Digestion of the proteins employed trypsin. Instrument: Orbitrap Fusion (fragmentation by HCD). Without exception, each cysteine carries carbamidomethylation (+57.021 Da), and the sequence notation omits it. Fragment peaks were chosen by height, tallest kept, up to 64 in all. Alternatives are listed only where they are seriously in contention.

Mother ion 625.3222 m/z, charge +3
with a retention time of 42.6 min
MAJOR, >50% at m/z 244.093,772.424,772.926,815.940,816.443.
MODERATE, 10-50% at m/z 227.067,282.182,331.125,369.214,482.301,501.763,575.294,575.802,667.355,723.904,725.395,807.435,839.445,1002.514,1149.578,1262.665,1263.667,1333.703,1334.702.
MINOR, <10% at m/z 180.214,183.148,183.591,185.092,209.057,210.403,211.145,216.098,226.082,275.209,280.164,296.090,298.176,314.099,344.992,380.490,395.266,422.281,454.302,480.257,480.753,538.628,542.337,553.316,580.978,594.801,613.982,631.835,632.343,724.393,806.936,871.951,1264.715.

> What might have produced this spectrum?
1. DQSPLALFYNTAMFKK (near certain, 99%)

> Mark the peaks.
y14++ 13C at 816.443, y13++ 13C at 772.926, y14++ at 815.940, y13++ at 772.424, b2+ at 244.093, b10+ at 1149.578, y8+ at 1002.514, y7+ at 839.445, b2-NH3+ at 227.067, y11+ 13C at 1334.702, y10+ 13C at 1263.667, y11+ at 1333.703, y10+ at 1262.665, PLA internal at 282.182, y11++ at 667.355, y9++ 13C at 575.802, SPLA internal at 369.214, b3+ at 331.125, b7+ at 725.395, y8++ at 501.763, y9++ at 575.294, y12++ at 723.904, y14-NH3++ at 807.435, SPL internal at 298.176, b2-H2O+ at 226.082, PL internal at 211.145, a2+ at 216.098, y4+ at 553.316, PLAL internal at 395.266, y3+ at 422.281, SPL-H2O internal at 280.164, y2+ at 275.209, b3-NH3+ at 314.099, PLALF internal at 542.337, y14-H2O++ at 806.936, y10++ at 631.835, SP internal at 185.092